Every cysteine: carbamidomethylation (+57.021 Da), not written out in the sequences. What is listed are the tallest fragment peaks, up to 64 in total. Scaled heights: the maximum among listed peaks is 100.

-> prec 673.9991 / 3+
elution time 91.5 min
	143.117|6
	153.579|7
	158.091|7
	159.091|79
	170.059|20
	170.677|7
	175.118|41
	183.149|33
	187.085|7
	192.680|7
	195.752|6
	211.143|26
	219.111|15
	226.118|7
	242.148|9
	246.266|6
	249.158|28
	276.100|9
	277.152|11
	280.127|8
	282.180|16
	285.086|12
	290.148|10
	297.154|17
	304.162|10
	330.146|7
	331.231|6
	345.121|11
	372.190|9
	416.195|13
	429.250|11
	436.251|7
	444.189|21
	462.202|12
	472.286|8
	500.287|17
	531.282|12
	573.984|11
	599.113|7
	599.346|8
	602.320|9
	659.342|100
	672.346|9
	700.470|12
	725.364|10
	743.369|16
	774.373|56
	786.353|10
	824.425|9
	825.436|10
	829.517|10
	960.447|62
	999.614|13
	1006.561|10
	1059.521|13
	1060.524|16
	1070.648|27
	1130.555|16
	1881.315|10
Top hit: AGM(ox)SVPIAFAVWDGANIER
Confidence in the match: secure, 99%
Chemical formula: C90H138N24O27S | Cleavages seen: 13 of 18 | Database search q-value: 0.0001 | Species: Nitrospira moscoviensis | Observed mass: 2018.975 Da
What each peak is: 158.09: y1-NH3, 159.09: imm W, 175.12: y1, 183.15: internal PI-CO, 211.14: internal PI, 219.11: internal AF, 276.10: b3, 282.18: internal PIA, 290.15: internal AFA, 304.16: y2, 345.12: b4-H2O, 429.25: internal PIAF, 444.19: b5-H2O, 462.20: b5, 500.29: internal PIAFA, 531.28: y4, 602.32: y5, 659.34: y6, 672.35: b7, 725.36: b8-H2O, 743.37: b8, 774.37: y7, 960.45: y8, 1059.52: y9, 1060.52: b11, 1130.56: y10

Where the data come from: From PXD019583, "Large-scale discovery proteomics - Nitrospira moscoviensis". Biological source: Nitrospira moscoviensis. For digestion, trypsin was used. Run on Q Exactive.